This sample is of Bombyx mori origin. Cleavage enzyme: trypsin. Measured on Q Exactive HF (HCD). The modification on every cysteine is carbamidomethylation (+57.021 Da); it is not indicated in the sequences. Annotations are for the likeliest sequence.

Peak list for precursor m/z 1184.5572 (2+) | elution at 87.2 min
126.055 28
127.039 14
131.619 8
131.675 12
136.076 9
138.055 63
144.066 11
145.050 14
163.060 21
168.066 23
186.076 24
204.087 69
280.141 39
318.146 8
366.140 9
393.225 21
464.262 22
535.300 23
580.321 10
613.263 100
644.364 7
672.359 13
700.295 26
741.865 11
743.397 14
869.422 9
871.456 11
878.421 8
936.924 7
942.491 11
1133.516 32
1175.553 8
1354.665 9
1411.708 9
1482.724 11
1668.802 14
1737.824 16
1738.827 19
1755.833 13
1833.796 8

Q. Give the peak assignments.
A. y6 613.263, b3 280.141, y7 700.295, b6 535.300, b5 464.262, b4 393.225, b18-H2O 13C 1738.827, b18-H2O 1737.824, b17 1668.802, b8 743.397, b7 672.359, b18 1755.833, b16 1482.724, b9 871.456, b10 942.491, b16²⁺ 741.865, b18-H2O²⁺ 869.422, imm(Y) 136.076, b14 1354.665, b18²⁺ 878.421, int(PGY) 318.146, precursor-H2O²⁺ 1175.553, y18 1833.796, a7 644.364

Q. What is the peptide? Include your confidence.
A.
1. AAHLAAHAQASTSHGAWSPGYGGY: 99%